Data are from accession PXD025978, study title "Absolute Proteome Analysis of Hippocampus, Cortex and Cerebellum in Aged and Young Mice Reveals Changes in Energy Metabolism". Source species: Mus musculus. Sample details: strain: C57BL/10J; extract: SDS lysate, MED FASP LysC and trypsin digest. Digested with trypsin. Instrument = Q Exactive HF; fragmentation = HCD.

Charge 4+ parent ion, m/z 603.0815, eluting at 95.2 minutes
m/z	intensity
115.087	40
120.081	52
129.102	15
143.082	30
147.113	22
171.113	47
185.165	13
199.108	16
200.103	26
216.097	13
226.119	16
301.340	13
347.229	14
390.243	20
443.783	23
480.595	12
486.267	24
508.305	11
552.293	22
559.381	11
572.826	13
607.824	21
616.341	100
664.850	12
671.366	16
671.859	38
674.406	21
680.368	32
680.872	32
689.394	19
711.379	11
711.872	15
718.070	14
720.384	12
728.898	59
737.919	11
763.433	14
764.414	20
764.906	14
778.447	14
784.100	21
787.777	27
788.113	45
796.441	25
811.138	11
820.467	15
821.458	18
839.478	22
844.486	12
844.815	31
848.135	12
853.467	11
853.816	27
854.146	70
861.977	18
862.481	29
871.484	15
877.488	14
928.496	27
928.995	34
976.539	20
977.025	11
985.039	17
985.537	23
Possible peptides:
  AAAQVLNTLWQYRDLRSIYK	0.90
Modifications: none | Molecular formula: C110H173N31O30 | Calculated monoisotopic mass: 2408.2965 Da | Explained intensity: 18% | Backbone bonds with an ion: 7 of 19 | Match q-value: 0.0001 | Source protein: Plakophilin-4 (Pkp4, Q68FH0) | Neutral mass: 2408.297 Da | Residues the ladder does not order: A3-V5, N7-L9, Q11-D14, L15-Y19
Peak identities: 147.113 -> y1; 390.243 -> y6^2+; 671.366 -> y10^2+; 764.414 -> y11^2+; 928.496 -> y14^2+; 985.039 -> y15^2+; 143.082 -> b2; 129.102 -> y1-H2O; 115.087 -> a2; 928.995 -> y14^2+ M+1; 985.537 -> y15^2+ M+1